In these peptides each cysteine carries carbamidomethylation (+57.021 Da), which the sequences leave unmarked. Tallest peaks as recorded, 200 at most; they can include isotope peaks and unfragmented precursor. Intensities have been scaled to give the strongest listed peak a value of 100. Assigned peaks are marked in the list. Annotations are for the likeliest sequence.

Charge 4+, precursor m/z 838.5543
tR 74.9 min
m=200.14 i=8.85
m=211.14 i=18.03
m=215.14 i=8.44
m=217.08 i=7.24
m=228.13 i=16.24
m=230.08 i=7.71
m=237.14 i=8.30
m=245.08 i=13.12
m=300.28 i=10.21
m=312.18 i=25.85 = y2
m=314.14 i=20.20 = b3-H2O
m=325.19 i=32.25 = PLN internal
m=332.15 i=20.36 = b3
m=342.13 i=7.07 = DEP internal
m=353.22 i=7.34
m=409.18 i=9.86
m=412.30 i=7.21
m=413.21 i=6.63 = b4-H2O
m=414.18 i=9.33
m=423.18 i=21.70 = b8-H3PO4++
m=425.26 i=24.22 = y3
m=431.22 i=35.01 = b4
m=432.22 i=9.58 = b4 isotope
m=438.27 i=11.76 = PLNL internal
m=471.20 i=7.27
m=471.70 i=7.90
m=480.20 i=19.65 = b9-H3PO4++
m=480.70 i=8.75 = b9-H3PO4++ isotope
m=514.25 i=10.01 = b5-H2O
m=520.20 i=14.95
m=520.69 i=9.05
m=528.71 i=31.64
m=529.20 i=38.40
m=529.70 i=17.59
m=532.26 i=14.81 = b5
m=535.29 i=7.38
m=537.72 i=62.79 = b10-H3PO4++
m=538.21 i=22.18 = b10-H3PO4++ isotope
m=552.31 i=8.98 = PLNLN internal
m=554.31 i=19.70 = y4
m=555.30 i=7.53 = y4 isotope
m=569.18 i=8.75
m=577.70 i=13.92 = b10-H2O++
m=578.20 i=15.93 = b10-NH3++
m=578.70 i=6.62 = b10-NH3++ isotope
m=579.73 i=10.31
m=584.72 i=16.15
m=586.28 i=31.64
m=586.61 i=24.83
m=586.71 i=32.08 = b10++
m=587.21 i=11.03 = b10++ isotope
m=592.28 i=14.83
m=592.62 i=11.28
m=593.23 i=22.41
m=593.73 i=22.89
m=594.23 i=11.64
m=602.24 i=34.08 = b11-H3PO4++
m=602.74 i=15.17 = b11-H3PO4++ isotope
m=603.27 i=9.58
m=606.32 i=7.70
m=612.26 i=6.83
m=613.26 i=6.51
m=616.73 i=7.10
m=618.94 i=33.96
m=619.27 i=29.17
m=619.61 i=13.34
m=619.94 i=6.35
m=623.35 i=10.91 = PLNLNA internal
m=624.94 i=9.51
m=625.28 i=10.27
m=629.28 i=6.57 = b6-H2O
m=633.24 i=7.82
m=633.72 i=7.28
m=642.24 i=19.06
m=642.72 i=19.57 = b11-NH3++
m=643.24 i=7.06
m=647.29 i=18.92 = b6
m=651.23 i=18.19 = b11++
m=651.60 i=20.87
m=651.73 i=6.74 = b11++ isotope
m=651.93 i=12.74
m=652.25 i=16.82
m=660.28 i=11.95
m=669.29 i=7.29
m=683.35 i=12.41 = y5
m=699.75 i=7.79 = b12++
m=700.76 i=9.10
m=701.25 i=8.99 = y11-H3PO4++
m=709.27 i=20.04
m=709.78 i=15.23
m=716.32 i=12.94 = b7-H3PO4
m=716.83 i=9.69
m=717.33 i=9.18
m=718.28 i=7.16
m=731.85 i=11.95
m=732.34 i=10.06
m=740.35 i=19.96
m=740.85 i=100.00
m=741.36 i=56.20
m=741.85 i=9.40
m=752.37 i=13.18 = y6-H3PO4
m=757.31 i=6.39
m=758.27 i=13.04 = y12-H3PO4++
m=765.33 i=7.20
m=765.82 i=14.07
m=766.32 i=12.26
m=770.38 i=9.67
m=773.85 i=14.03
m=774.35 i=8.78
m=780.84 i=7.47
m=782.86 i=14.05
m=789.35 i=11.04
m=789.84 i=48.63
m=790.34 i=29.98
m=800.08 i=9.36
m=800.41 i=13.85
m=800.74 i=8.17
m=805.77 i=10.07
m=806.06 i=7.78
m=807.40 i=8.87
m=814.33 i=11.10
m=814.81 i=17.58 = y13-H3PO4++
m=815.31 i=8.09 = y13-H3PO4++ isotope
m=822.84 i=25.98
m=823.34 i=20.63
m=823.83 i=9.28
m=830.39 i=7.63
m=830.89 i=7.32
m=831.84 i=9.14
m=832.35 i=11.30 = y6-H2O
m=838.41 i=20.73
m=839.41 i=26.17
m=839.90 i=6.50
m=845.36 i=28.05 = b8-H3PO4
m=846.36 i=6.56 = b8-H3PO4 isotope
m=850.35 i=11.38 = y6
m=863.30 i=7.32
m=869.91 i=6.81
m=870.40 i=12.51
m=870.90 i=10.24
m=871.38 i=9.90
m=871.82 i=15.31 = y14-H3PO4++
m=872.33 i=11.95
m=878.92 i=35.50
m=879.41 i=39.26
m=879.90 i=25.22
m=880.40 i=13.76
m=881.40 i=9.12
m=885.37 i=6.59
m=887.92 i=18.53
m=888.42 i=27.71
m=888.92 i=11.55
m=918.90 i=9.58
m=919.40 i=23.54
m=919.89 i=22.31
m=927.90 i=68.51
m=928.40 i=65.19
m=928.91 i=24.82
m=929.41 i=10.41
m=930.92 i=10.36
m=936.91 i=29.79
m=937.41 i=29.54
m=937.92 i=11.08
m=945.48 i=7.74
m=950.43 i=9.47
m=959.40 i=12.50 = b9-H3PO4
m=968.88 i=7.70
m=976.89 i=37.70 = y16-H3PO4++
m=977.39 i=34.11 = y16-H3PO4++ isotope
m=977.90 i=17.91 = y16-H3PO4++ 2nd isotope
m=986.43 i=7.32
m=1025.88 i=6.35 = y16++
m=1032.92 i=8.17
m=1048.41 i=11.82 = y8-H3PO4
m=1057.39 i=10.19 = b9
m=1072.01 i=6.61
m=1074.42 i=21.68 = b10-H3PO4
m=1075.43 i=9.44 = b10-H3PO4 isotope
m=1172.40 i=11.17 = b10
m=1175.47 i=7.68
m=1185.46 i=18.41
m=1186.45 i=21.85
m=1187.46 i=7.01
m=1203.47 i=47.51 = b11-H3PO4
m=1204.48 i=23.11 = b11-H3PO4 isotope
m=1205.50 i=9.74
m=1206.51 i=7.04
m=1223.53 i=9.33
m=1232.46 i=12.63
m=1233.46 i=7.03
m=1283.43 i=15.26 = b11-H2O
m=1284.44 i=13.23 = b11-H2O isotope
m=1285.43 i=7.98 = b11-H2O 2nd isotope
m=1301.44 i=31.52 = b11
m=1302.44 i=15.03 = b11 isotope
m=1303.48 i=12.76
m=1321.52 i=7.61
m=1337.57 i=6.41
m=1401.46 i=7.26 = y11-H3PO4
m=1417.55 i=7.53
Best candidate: GHHVTDS(+79.97)ENDEPLNLNAS(+79.97)DS(+79.97)ES(+79.97)EELHR - 0.95
Chemical formula: C122H191N39O64P4
Calculated monoisotopic mass: 3350.1841 Da
Share of listed intensity explained: 34%
Source protein: Protein IWS1 homolog (IWS1, Q96ST2)
Location: 63-89
Species: Homo sapiens
Measured neutral mass: 3350.188 Da

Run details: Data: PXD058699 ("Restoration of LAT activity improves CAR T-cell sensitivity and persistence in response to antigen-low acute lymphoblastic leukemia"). Sample origin: Homo sapiens. The sample: strain: Jurkat (CD22BBz CAR clone) co-incubated with NALM6; material: cells; time: 15 min co-incubation; extract: phosphopeptides (TiO2 and Fe-NTA enrichment); fraction: high pH fraction 5. Peptides were generated by digestion with trypsin. MS/MS on Q Exactive HF-X, fragmentation by HCD.